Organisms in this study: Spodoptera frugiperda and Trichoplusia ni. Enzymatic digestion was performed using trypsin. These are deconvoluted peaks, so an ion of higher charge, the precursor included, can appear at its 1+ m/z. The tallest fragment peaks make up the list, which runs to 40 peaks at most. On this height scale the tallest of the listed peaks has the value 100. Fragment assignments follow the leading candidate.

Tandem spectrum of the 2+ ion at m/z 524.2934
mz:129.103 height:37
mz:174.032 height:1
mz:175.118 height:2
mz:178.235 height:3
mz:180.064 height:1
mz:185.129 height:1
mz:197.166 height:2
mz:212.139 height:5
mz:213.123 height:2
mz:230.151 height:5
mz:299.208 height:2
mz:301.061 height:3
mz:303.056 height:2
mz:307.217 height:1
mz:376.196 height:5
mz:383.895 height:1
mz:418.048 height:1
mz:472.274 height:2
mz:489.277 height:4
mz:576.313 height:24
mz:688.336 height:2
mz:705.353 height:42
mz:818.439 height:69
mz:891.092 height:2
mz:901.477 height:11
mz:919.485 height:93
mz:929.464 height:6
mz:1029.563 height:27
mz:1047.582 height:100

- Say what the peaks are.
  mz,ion
175.118,y1
212.139,b2-H2O
213.123,b2-NH3
230.151,b2
376.196,y3
472.274,b4
489.277,y4
576.313,y5
688.336,y6-NH3
705.353,y6
818.439,y7
901.477,y8-H2O
919.485,y8
1047.582,parent

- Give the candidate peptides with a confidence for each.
  1. KTIESINSR (prob. 0.99)

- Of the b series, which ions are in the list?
  b2 and b4.

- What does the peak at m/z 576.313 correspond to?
  The peak at m/z 576.313 belongs to y5, i.e. the last 5 residues (SINSR), charge 1+.

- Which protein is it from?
  Large ribosomal subunit protein eL30 (RpL30, P58375, Spodoptera frugiperda), residues 9 to 17; the same sequence is also encoded elsewhere (other genes: 1).

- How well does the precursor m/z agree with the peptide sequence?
  The calculated m/z equals 524.2933; accordingly, the error equals +0.2 ppm.